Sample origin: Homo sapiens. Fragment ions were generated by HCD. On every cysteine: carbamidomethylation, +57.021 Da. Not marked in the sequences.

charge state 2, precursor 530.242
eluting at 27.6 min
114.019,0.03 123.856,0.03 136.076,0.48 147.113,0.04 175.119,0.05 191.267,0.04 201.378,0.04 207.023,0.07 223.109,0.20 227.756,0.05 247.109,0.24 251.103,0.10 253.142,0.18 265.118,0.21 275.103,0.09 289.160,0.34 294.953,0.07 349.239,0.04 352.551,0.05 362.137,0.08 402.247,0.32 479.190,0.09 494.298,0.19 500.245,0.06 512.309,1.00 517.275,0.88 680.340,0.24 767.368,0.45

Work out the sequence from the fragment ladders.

The precursor, m/z 530.242 with charge state 2+, has neutral mass 1058.469 Da.

We read the y series from the C-terminus, starting from water plus a proton (19.018):
y1 175.119: +156.101 = R
y2 289.160: +114.041 = N
y3 402.247: +113.087 = L/I
y4 517.275: +115.028 = D
y5 680.340: +163.065 = Y
y6 767.368: +87.028 = S
Remaining mass between the last y ion and MH+: 292.11 = a gap consistent with E + Y

Sequence with mass gaps: <292.11>SYDLNR. L is written for L/I.

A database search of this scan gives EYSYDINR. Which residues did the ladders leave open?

The gap of 292.11 is EY, calculated 292.106.
Its calculated mass is 1058.467 Da, and the precursor gives 1058.469.

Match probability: 99%
Annotated peaks: 136.08 (immonium Y), 175.12 (y1), 223.11 (int. YS-CO), 251.10 (int. YS), 265.12 (a2), 275.10 (b2-H2O), 289.16 (y2), 362.14 (b3-H2O), 402.25 (y3), 500.25 (y4-NH3), 517.28 (y4), 680.34 (y5), 767.37 (y6)